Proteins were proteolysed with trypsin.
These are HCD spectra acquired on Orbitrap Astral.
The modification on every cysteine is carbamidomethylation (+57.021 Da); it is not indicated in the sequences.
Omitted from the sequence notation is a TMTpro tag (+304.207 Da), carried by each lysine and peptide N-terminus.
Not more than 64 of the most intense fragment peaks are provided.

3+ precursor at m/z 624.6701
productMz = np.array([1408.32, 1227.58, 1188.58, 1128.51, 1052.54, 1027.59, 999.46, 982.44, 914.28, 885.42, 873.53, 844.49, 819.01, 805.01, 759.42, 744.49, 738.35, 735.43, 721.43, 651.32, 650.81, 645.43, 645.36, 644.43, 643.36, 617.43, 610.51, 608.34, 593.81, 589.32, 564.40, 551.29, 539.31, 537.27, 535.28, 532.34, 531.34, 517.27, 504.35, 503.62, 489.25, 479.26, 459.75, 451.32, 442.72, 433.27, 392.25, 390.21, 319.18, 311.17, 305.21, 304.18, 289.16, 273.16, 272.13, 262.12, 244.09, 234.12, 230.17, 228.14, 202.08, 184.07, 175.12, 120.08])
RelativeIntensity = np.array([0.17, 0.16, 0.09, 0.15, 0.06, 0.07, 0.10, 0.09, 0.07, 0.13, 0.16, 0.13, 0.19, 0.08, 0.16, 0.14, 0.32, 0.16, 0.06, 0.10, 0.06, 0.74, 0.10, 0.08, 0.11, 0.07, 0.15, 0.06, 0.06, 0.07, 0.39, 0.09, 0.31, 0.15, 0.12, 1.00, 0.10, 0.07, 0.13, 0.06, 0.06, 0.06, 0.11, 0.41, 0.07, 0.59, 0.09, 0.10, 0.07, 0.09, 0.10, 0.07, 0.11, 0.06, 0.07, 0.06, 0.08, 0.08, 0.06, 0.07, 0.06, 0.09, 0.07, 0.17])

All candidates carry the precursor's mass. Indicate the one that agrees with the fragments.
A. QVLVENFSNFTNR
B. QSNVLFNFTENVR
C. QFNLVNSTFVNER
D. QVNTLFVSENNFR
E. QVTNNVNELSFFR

The peptide is QVLVENFSNFTNR (A). In terms of matched b and y ions, the counts are 15 for A, 3 for B, 3 for C, 3 for D and 3 for E.

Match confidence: 99%
Fragment matches:
y1 +R	175.12
y2 +N	289.16
y3 +T	390.21
y4 +F	537.27
y5 +N	651.32
y6 +S	738.35
y7 +F	885.42
y8 +N	999.46
y9 +E	1128.51
y10 +V	1227.58
b1 +Q	433.27
b2 +V	532.34
b3 +L	645.43
b4 +V	744.49
b5 +E	873.53
y2-NH3	272.13
y8-NH3	982.44
a2	504.35
a3	617.43
int. SN-H2O	184.07
int. SN	202.08
int. NF-CO	234.12
int. EN	244.09
int. NF	262.12
Imm-F	120.08
whole tag	305.21